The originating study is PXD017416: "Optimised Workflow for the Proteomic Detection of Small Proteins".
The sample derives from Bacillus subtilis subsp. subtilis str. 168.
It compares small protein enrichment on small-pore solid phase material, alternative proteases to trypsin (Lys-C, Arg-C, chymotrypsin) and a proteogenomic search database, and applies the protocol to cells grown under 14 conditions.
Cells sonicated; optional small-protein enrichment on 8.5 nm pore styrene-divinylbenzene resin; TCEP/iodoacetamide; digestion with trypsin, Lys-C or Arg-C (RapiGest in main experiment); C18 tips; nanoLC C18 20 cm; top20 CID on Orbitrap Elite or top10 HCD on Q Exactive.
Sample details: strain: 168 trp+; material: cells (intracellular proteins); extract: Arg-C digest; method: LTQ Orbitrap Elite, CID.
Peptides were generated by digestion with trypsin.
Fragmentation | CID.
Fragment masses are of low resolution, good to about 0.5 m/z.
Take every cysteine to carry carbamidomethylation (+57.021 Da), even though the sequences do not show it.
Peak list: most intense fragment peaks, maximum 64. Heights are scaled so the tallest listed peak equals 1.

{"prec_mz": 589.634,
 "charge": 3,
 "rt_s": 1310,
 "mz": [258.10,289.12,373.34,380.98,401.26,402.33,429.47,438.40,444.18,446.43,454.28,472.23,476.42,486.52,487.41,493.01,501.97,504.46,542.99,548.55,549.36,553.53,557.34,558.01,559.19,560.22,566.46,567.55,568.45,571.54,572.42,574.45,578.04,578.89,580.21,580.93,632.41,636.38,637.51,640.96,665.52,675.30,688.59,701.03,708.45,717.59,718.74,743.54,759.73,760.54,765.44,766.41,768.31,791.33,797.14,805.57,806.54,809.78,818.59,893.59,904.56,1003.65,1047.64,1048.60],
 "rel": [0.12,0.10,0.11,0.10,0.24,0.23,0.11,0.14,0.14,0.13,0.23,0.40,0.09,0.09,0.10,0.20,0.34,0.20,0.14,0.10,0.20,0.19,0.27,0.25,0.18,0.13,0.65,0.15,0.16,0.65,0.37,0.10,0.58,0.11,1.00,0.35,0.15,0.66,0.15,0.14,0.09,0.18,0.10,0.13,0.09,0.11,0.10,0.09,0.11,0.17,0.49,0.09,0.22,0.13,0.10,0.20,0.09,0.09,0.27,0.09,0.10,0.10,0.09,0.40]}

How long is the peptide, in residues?
A total of 15 residues.

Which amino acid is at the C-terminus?
Residue: arginine (R).

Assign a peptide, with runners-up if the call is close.
MTKGTIQNQESFLNR
Estimated confidence: confident

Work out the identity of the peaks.
y(2) = 289.12 | b(7)^2 = 380.98 | b(4)-17 = 401.26 | b(9)^2 = 501.97 | y(8)^2 = 504.46 | y(4) = 549.36 | b(10)^2 = 566.46 | y(9)^2 = 568.45 | b(6) = 632.41 | y(5) = 636.38 | y(5)+i = 637.51 | b(7) = 760.54 | y(6) = 765.44 | y(6)+i = 766.41 | y(13)^2 = 768.31 | b(14)^2 = 797.14 | y(14)^2 = 818.59 | y(7) = 893.59

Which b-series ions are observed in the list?
b6, b7, b9, b10 and b14.

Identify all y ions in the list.
y2, y4, y5, y6, y7, y8, y9, y13 and y14.

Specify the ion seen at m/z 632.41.
The ion observed at m/z 632.41 is b(6). It represents the first 6 residues (MTKGTI), charge 1+.